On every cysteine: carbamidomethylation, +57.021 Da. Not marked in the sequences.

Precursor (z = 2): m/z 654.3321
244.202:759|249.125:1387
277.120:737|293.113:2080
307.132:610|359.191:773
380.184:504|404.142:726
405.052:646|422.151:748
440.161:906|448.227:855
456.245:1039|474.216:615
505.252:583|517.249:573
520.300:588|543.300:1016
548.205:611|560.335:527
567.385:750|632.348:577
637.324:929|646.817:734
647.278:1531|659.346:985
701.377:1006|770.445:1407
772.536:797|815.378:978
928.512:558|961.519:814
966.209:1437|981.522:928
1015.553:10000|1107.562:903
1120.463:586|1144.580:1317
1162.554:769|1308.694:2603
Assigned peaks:
y(6)	770.445
y(8)	928.512
y(9)	1015.553
y(10)	1144.580
b(2)	293.113
y(8)-NH3^2	456.245
int SSAL	359.191
Leading candidate: YESSALLSYFK
Confidence: 90%
Formula: C62H90N12O19 | Theoretical neutral mass: 1306.6445 Da | Intensity explained: 37% | Bond coverage: 4 of 10 | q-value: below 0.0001 | Protein: Outer membrane receptor proteins, mostly Fe transport (SAMN05444388_103225, A0A1M5KUY8) | Taxon: Flavobacterium johnsoniae | Neutral mass: 1306.650 Da | Residues the ladder does not order: S4-A5, L6-K11

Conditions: Organism: Flavobacterium johnsoniae. The digesting enzyme was trypsin. Data acquired on timsTOF Pro.